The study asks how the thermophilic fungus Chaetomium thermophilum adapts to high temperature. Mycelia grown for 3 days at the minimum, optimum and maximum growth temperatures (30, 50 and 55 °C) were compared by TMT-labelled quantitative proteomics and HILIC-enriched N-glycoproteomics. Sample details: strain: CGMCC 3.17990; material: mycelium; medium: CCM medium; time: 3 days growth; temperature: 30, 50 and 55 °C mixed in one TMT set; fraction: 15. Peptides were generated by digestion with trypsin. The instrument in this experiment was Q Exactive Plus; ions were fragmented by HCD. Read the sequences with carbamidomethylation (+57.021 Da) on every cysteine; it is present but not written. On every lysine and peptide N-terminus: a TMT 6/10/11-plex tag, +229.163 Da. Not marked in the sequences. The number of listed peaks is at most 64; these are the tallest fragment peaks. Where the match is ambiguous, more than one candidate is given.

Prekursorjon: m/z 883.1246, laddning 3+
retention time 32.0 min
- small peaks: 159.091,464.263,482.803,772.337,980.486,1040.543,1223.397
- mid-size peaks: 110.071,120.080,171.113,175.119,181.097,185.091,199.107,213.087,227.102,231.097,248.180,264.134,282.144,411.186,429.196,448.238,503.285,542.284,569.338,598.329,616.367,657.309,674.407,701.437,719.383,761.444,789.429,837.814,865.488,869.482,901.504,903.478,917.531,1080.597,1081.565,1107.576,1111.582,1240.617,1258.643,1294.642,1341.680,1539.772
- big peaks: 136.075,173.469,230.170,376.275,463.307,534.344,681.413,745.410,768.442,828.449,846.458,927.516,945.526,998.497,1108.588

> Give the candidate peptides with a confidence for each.
ICLETVYPTTELDDSFASK
Assignment confidence: high

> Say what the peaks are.
120.080 [imm F], 136.075 [imm Y], 171.113 [internal PT-CO], 181.097 [internal PT-H2O], 199.107 [internal PT], 213.087 [internal ET-H2O], 230.170 [intact tag], 231.097 [internal ET], 376.275 [y1], 429.196 [internal PTTE], 463.307 [y2], 503.285 [b2], 534.344 [y3], 542.284 [internal PTTEL], 616.367 [b3], 657.309 [internal PTTELD], 681.413 [y4], 745.410 [b4], 768.442 [y5], 828.449 [b5-H2O], 846.458 [b5], 917.531 [a6], 927.516 [b6-H2O], 945.526 [b6], 980.486 [y7-H2O], 998.497 [y7], 1080.597 [a7], 1108.588 [b7], 1111.582 [y8], 1240.617 [y9], 1341.680 [y10], 1539.772 [y12]

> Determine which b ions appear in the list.
b2, b3, b4, b5, b6 and b7.

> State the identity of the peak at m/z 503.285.
Assignment for m/z 503.285: b2, i.e. the first 2 residues (IC), charge 1+.

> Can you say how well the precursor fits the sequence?
The error is +0.6 ppm relative to the theoretical m/z of 883.1241.